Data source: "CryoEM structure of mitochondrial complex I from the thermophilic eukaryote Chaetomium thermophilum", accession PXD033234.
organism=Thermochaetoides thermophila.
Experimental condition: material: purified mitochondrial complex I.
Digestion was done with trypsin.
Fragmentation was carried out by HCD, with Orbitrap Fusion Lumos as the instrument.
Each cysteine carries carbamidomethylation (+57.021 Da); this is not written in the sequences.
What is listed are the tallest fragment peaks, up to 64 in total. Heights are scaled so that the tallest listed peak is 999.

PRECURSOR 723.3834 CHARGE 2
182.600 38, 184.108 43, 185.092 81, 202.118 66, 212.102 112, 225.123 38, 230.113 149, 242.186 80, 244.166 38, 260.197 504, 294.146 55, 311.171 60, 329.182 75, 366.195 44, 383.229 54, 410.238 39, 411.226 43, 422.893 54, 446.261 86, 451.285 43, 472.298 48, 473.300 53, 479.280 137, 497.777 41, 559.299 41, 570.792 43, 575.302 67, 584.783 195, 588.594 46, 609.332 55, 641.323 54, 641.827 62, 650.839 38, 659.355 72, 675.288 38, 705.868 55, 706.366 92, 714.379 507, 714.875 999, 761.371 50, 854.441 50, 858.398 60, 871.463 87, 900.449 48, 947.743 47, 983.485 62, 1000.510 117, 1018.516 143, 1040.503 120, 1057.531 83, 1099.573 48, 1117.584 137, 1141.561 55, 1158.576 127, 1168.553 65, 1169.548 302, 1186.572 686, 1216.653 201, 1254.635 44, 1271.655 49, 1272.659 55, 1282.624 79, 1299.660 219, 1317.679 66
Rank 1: QTVVTRGEEGELK
Assignment confidence: 99%
Close rivals: none found
Elemental formula: C60H104N18O23
Intensity explained: 81%
Protein: ER membrane protein complex subunit 1 (CTHT_0014680, G0S1S9)
Protein positions: 1194-1206
Fragment annotation:
ion	m/z
a2	202.118
b2-H2O	212.102
b2	230.113
y2-H2O	242.186
y2	260.197
b3-H2O	311.171
b3	329.182
b4-H2O	410.238
b4-NH3	411.226
y4	446.261
y10++	559.299
y5	575.302
b11-H2O++	584.783
b12-H2O++	641.323
b12-H2O++ 13C	641.827
y12-NH3++	650.839
y12++	659.355
precursor-H2O++	714.379
precursor-NH3++	714.875
y7	761.371
b8-NH3	854.441
b8	871.463
y8-NH3	900.449
b9-NH3	983.485
b9	1000.510
y9	1018.516
b10-NH3	1040.503
b10	1057.531
y10-H2O	1099.573
y10	1117.584
a11	1158.576
b11-H2O	1168.553
b11-NH3	1169.548
b11	1186.572
y11	1216.653
a12	1271.655
a12 13C	1272.659
b12-NH3	1282.624
b12	1299.660